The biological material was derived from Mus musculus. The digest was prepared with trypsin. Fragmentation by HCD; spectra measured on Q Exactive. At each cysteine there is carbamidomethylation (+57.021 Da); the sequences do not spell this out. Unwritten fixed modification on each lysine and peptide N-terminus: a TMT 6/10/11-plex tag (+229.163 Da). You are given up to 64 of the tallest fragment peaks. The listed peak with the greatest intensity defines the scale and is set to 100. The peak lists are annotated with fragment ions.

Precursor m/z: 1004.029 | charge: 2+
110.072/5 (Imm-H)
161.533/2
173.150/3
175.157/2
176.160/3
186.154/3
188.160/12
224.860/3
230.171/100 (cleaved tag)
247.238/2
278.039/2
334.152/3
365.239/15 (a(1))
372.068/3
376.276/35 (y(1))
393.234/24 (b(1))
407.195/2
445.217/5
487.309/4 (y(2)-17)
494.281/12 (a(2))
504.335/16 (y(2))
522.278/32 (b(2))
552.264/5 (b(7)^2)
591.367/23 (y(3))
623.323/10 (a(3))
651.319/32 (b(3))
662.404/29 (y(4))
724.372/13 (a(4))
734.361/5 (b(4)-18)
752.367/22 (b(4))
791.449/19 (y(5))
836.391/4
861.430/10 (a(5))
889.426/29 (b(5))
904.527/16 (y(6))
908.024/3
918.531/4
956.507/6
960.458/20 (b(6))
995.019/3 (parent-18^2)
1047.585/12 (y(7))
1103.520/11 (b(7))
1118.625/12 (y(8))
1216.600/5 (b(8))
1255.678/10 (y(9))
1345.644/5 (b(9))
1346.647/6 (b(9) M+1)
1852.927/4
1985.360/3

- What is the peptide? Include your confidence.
  YEETHAE(me)LEASQK - probable, 90%

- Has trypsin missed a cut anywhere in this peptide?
  The peptide contains none.

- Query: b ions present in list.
  b1, b2, b3, b4, b5, b6, b7, b8 and b9.

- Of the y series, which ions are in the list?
  y1, y2, y3, y4, y5, y6, y7, y8 and y9.

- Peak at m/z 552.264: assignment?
  You are looking at b(7)^2 at m/z 552.264, which corresponds to the first 7 residues (YEETHAE), charge 2+.